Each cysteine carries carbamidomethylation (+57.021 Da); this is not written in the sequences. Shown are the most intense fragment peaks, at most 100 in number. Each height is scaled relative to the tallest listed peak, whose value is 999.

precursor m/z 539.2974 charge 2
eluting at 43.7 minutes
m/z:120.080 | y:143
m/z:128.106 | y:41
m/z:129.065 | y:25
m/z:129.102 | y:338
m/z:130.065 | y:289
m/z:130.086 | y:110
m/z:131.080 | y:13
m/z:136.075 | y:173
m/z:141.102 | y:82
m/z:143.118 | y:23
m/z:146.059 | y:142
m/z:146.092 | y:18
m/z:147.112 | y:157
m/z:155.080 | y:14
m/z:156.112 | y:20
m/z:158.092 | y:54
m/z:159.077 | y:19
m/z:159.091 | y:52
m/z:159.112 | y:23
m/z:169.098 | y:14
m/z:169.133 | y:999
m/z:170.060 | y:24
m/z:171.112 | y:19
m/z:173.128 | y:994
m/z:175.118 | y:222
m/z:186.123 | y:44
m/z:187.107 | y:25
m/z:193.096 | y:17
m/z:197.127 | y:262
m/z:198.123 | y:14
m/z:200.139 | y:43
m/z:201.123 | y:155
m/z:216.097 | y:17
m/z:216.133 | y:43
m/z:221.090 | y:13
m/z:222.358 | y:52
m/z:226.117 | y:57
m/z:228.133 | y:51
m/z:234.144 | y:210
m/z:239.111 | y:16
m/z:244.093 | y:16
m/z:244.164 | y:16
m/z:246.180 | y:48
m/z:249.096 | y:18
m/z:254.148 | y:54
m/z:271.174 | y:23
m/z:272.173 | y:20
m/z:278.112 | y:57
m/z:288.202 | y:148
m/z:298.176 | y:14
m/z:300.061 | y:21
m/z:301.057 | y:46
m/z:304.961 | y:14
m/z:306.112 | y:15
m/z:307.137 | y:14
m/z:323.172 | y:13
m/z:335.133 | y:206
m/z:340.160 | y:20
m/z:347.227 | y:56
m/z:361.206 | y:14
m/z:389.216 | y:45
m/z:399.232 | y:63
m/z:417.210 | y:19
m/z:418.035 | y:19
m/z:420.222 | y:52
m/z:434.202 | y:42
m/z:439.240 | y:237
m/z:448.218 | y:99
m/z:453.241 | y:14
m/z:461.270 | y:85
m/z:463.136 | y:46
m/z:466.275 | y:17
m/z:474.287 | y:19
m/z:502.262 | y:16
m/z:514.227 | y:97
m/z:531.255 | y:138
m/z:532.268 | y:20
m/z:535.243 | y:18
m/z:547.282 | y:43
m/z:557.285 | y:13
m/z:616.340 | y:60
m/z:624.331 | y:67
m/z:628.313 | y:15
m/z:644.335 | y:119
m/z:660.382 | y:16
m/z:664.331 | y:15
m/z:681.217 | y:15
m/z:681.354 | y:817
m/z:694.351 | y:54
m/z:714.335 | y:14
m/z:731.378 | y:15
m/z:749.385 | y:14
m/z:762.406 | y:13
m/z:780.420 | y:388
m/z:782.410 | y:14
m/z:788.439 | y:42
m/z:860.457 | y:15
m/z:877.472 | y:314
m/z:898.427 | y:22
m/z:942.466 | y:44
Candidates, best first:
  SLPVGYNISK - 99%
Mass error: -5.9 ppm
Backbone bonds with an ion: 8 of 9
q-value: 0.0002
From protein: DNA-directed RNA polymerase III subunit RPC3 (Polr3c, Q9D483)
Residues the ladder does not order: S1-L2
Fragment matches: y(1) 147.11, y(2) 234.14, y(3) 347.23, y(4) 461.27, y(5) 624.33, y(6) 681.35, y(7) 780.42, y(8) 877.47, y(8)²⁺ 439.24, b(2) 201.12, b(3) 298.18, y(1)-H2O 129.10, y(1)-NH3 130.09, y(2)-H2O 216.13, y(6)-NH3 664.33, y(7)-H2O 762.41, b(7)-NH3 714.34, a(2) 173.13, int. PV-CO 169.13, int. GY-CO 193.10, int. PV 197.13, int. NI-CO 200.14, int. GY 221.09, int. NI 228.13, int. PVG 254.15, int. YN 278.11, int. GYN 335.13, int. PVGY 417.21, int. VGYN 434.20, int. GYNI 448.22, int. PVGYN 531.26, int. PVGYNI 644.34, immonium Y 136.08

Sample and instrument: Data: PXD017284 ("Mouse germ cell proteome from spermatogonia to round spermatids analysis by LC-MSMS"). Sample from Mus musculus. Experimental condition: material: male germ cells; fraction: fraction 4. The protease used was trypsin. Mass spectrometer Q Exactive HF, fragmentation HCD.